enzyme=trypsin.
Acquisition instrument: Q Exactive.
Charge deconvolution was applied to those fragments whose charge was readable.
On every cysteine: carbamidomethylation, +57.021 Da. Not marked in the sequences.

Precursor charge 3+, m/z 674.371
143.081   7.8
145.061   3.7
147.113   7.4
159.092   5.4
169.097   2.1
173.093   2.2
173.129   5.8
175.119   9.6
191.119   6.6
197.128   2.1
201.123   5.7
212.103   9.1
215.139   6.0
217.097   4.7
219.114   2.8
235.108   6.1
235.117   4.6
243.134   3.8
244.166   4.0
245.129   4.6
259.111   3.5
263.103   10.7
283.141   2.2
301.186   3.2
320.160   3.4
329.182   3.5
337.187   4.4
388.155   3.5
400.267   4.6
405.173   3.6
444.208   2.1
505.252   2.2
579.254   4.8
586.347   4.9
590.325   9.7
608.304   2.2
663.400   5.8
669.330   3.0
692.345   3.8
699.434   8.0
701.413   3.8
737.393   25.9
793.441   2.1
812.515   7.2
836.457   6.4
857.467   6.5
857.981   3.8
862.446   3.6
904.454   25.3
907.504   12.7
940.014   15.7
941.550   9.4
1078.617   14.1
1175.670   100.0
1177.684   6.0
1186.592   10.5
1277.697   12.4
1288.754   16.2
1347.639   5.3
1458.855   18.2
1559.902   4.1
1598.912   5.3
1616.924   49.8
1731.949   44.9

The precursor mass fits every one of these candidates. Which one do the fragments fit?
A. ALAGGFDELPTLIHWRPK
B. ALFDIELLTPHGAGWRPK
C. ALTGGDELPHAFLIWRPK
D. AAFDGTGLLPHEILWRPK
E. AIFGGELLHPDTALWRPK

Best fit: D
Per candidate, the matched b and y ions number 4 for A, 4 for B, 6 for C, 18 for D and 5 for E.

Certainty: very strong, 99%
Annotation: 143.081 is b2 | 147.113 is y1 | 159.092 is imm W | 191.119 is internal-AF-CO | 215.139 is internal-EI-CO | 219.114 is internal-AF | 235.108 is internal-FD-CO | 235.117 is internal-PH | 243.134 is internal-EI | 244.166 is y2 | 263.103 is internal-FD | 329.182 is internal-GTGL | 400.267 is y3 | 405.173 is b4 | 586.347 is y4 | 699.434 is y5 | 701.413 is y11++ | 812.515 is y6 | 857.467 is y15-H2O++ | 940.014 is y16++ | 941.550 is y7 | 1078.617 is y8 | 1175.670 is y9 | 1288.754 is y10 | 1458.855 is y12 | 1559.902 is y13 | 1598.912 is y14-H2O | 1616.924 is y14 | 1731.949 is y15